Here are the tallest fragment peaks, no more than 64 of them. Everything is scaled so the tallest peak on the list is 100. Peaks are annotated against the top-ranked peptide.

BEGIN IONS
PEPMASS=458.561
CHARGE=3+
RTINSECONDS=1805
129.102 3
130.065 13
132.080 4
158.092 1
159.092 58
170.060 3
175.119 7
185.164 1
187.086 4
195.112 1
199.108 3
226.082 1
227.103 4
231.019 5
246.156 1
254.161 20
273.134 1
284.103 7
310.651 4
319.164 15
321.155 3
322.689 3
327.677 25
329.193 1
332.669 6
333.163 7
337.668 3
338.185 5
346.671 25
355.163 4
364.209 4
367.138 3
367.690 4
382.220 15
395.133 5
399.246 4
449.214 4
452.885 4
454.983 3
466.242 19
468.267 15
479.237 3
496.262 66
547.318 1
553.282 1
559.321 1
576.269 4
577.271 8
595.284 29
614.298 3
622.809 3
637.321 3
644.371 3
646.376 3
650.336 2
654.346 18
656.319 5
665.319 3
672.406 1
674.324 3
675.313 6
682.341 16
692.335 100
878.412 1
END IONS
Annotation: y1 +R 175.119; y2 +Y 338.185; y3 +Q 466.242; y4 +E 595.284; y5 +P 692.335; y5++ 346.671; y6 +W 878.412; b2 +RP 254.161; b3 +Q 382.220; b4 +N 496.262; b5 +W 682.341; y1-NH3 158.092; y2-NH3 321.155; y3-NH3 449.214; y4-H2O 577.271; y5-H2O 674.324; y5-NH3 675.313; y5-H2O++ 337.668; b3-H2O 364.209; b4-NH3 479.237; b5-NH3 665.319; b5-H2O++ 332.669; b5-NH3++ 333.163; a4 468.267; a5 654.346; p-NH3+++ 452.885; int. PE-CO 199.108; int. PE 227.103; int. PEQ 355.163; W immonium 159.092
Proposed peptide: RPQNWPEQYR
Confidence: very strong
Modifications: none | Formula: C61H88N20O17 | Observed mass: 1372.661 Da

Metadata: The material is from Homo sapiens. Peptides were generated by digestion with trypsin. Precursor fragmentation: HCD.